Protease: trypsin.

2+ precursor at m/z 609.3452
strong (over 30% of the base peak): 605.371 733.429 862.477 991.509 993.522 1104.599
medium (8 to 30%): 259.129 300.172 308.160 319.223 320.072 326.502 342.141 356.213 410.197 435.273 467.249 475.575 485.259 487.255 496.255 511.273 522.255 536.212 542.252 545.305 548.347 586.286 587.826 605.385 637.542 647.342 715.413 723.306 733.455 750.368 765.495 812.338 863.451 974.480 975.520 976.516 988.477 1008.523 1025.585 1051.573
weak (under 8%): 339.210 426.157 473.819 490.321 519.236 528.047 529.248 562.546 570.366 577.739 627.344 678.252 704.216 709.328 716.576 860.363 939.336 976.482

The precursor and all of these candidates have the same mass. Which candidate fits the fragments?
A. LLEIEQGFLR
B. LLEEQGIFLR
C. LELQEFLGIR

B
How many b and y ions does each candidate match? 6 for A, 10 for B and 4 for C.

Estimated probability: 0.99
Peak assignments: 356.213 = b3; 435.273 = y3; 467.249 = b4-18; 485.259 = b4; 487.255 = y8-18(2+); 496.255 = y8(2+); 548.347 = y4; 605.371 = y5; 733.429 = y6; 862.477 = y7; 974.480 = y8-17; 991.509 = y8; 1025.585 = b9-18; 1104.599 = y9